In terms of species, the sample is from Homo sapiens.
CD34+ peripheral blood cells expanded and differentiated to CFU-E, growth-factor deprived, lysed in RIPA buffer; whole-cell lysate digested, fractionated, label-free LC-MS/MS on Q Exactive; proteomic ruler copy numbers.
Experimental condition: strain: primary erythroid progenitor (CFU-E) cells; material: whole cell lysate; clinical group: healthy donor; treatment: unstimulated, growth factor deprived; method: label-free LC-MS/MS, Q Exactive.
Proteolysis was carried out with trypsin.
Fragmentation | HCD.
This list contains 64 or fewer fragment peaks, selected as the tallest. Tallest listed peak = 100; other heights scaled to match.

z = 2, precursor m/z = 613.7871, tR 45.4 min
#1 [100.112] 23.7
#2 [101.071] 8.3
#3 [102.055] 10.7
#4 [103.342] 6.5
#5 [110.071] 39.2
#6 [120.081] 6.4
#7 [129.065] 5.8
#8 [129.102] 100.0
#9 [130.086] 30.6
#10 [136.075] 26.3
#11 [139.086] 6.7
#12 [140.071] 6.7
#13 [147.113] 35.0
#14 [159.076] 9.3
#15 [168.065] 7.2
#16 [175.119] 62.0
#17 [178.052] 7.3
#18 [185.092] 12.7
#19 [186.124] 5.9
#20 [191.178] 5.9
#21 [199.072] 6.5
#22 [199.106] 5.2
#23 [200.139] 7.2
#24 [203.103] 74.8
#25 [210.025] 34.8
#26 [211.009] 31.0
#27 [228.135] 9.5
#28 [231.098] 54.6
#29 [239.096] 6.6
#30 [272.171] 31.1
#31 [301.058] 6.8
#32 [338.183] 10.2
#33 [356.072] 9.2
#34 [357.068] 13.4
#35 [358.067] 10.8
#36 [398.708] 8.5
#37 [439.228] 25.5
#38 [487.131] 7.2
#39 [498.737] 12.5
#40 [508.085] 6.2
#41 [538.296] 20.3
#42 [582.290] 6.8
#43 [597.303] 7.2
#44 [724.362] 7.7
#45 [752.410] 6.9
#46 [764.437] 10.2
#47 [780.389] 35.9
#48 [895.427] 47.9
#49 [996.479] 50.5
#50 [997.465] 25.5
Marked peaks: 175.119 -> y1 | 338.183 -> y2 | 439.228 -> y3 | 538.296 -> y4 | 780.389 -> y7 | 895.427 -> y8 | 996.479 -> y9 | 498.737 -> y9++ | 231.098 -> b2 | 203.103 -> a2 | 200.139 -> internal-QV-CO | 228.135 -> internal-QV | 101.071 -> Q immonium | 102.055 -> E immonium | 136.075 -> Y immonium
Candidate sequences: {"TETN[Deamidated]GGQVTYR": 0.98}
Precursor error: +1.8 ppm
Share of listed intensity explained: 45%
Backbone bonds with an ion: 7 of 10
Neutral mass: 1225.560 Da
Order taken from the database: T1-E2, G5-Q7